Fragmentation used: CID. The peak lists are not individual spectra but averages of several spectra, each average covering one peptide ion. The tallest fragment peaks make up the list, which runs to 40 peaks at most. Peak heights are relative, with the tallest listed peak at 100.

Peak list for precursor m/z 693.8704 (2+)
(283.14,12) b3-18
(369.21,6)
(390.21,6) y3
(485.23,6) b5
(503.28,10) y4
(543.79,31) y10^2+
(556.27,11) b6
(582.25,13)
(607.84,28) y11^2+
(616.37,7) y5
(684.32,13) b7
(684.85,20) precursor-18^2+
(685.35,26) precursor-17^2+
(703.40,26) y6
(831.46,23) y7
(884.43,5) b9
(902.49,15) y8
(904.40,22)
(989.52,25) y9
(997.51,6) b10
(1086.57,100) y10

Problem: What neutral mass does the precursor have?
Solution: Neutral mass: 1385.726 Da; formula: (m/z − 1.00728) × 2.

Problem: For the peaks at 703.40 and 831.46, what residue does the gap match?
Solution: Gap 128.06: glutamine (Q), residue mass 128.06.

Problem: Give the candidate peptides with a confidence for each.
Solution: {"GDKPSAQSLLQSR": 0.99}

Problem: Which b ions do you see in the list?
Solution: b5, b6, b7, b9 and b10.

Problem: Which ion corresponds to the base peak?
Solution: The ion observed at m/z 1086.57 is y10. It represents the last 10 residues (PSAQSLLQSR), charge 1+.